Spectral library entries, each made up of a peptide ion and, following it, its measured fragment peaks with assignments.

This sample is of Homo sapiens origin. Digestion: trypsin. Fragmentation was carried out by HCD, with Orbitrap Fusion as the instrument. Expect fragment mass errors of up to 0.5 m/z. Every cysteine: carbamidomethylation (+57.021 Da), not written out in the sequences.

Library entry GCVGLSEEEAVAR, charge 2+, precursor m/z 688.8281
129.21 14
147.14 14
175.18 19 y1
197.22 9
201.14 13
217.23 9
218.09 40 b2
219.17 9
226.24 13
227.26 12
246.32 11 y2
288.22 13
289.35 8
299.38 13
343.30 8
346.14 9 a4
357.26 12
359.15 9
374.29 10 b4
385.24 15
390.25 9
401.35 10
416.27 10 y4
459.30 13 a5
473.87 11
498.38 9
502.33 9 y9++
515.28 22
521.49 10
522.42 35
545.36 10 y5
585.56 9
609.50 8
629.26 8
636.47 15
645.36 14
671.40 33
672.37 11
674.52 14 y6
679.75 16 prec-H2O++
680.55 12
781.42 10
803.46 20 y7
804.50 8 y7 13C
872.53 9
890.47 72 y8
891.50 27 y8 13C
944.44 8 b9-NH3
946.47 16
947.54 9
987.68 8
1003.60 21 y9
1004.52 11 y9 13C
1007.54 23
1008.61 11
1042.64 8 y10-H2O
1043.59 16 y10-NH3
1044.55 9 y10-NH3 13C
1060.55 100 y10
1061.52 59 y10 13C
1074.54 8
1078.55 9
1159.59 19 y11
1160.64 16 y11 13C
ID confidence: 99%

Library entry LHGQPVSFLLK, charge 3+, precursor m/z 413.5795
110.16 20 imm H
120.13 44 imm F
129.15 25 y1-H2O
130.11 10
147.12 25 y1
157.15 16
166.11 14
169.13 24
171.18 9
175.10 16
185.20 19
187.25 19 y3++
188.35 10
196.93 9
199.19 8
204.53 7
207.21 31
212.11 7
223.29 10
227.25 8
233.22 13
234.23 15
235.19 49
242.18 11 y2-H2O
243.35 7
244.53 22
245.30 12
246.22 11
251.21 44 b2
252.13 7
260.27 44 y2
261.29 8
267.20 13 b5++
277.38 8
286.26 8
294.09 7
301.25 12
302.94 24
303.99 10
305.27 8
306.24 10
308.24 27 b3
323.23 11
325.20 17
329.48 7
334.20 20
348.20 32
351.31 10 b7-H2O++
373.31 19 y3
391.24 8
396.14 8
408.31 18
416.39 13
419.38 11
436.26 100 b4
437.24 30 b4 13C
520.43 12 y4
529.37 19
533.44 10 b5
607.34 48 y5
608.46 17 y5 13C
642.50 34
805.46 59
806.40 8
ID confidence: 99%

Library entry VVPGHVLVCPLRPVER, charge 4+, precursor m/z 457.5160
110.20 24 imm H
120.08 9
129.24 5
136.10 8
147.13 5
171.17 35 a2
175.17 16 y1
185.25 7
187.24 5
195.22 10
199.16 14 b2
207.27 6
209.21 13
215.25 5
237.24 8
239.07 6
240.16 4
241.22 4
260.17 7
292.21 18
294.20 5
295.25 5
363.27 4
391.31 13
420.40 9
425.53 8
434.02 10 y7++
476.18 6
492.67 44 y12+++
493.37 4
500.05 18 y4
502.46 5
504.51 6
511.55 13 y13+++
512.23 10
514.17 18 y8++
527.92 5
537.77 5
543.93 24 y14+++
558.64 5
563.55 35 y9++
564.31 7
566.42 6
576.81 4
583.30 8
615.42 10
620.13 100 y10++
621.01 19
633.54 8
649.59 4
662.92 5
669.74 86 y11++
670.51 21
679.61 5
680.42 6
697.43 4
699.47 5
738.17 12 y12++
766.66 21 y13++
767.54 8
849.63 9 y7-NH3
850.60 5 y7-NH3 13C
890.52 5
1009.58 5 y8-NH3
ID confidence: 99%